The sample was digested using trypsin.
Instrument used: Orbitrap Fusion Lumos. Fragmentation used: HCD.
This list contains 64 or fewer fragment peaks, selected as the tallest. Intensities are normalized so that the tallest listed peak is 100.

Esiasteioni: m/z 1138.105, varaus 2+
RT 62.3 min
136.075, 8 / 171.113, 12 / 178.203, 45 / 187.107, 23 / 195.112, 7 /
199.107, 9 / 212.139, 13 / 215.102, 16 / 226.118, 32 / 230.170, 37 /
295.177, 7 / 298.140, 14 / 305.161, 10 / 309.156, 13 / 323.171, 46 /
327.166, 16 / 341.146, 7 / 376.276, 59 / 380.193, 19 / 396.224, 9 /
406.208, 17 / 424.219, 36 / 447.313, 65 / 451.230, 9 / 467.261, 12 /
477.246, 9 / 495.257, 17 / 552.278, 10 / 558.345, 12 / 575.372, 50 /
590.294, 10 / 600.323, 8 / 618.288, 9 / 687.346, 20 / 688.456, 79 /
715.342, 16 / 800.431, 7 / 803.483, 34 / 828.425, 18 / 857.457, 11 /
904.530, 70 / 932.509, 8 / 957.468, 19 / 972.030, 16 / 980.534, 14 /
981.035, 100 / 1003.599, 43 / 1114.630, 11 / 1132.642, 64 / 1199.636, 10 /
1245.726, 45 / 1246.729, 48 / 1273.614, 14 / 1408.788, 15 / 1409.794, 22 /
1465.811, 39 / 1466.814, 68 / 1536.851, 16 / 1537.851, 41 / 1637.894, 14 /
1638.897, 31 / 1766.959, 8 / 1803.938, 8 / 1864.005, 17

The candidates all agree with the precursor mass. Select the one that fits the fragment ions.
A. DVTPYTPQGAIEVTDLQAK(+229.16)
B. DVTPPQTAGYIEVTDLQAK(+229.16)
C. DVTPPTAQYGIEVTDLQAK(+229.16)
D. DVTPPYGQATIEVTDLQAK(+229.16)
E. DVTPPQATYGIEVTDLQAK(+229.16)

Choose B, DVTPPQTAGYIEVTDLQAK(+229.16).

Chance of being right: 0.99
Ions assigned: 688.456 y(4); 904.530 y(6); 1466.814 y(11)+i; 447.313 y(2); 1132.642 y(8); 376.276 y(1); 575.372 y(3); 1246.729 y(9)+i; 323.171 int PPQ; 1245.726 y(9); 1003.599 y(7); 1465.811 y(11); 230.170 tag ion; 424.219 int TPPQ; 803.483 y(5); 226.118 int PQ; 187.107 a(2); 1409.794 y(10)+i; 495.257 int PPQTA; 327.166 int PQT; 1536.851 y(12); 215.102 b(2); 1408.788 y(10); 298.140 b(3)-H2O; 1637.894 y(13); 980.534 y(16)²⁺; 309.156 int PQT-H2O; 558.345 y(3)-NH3; 171.113 int TP-CO; 1114.630 y(8)-H2O; 552.278 int PPQTAG; 618.288 int PQTAGY; 199.107 int TP; 136.075 imm Y; 195.112 int PP